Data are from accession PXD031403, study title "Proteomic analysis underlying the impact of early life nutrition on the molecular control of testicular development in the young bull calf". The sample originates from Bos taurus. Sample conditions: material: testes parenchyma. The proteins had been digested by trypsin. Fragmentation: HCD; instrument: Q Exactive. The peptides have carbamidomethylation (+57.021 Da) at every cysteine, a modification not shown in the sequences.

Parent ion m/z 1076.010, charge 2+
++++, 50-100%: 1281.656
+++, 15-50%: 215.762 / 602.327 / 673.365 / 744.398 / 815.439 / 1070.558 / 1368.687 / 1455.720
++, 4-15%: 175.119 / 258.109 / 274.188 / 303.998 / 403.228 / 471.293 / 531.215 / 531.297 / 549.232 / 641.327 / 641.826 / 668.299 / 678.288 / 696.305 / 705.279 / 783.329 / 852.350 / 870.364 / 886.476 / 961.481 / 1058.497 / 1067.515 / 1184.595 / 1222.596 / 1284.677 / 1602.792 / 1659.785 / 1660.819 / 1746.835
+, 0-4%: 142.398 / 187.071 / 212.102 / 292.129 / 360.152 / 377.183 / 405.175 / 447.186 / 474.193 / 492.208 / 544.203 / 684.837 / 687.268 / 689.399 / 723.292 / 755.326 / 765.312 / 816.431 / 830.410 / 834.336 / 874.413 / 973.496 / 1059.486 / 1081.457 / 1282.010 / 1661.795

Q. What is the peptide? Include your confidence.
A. {"GEAFSGFSSPNPSAAAAAQEVR": "confident, 99%"}

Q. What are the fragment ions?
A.
y1 175.119
b2 187.071
int. PN 212.102
b3 258.109
y2 274.188
int. FSG 292.129
a4 377.183
y3 403.228
b4 405.175
b5-H2O 474.193
b5 492.208
b6-H2O 531.215
y4 531.297
b6 549.232
y5 602.327
y13++ 641.327
y13++ isotope 641.826
a7 668.299
y6 673.365
b7-H2O 678.288
y14++ 684.837
b7 696.305
y7 744.398
b8-H2O 765.312
b8 783.329
y8 815.439
y17++ 830.410
b9-H2O 852.350
b9 870.364
y9 886.476
y10 973.496
y11 1070.558
b11 1081.457
y12 1184.595
y13 1281.656
y14 1368.687
y15 1455.720
y16 1602.792
y17 1659.785
y18 1746.835

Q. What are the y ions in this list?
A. y1, y2, y3, y4, y5, y6, y7, y8, y9, y10, y11, y12, y13, y14, y15, y16, y17 and y18.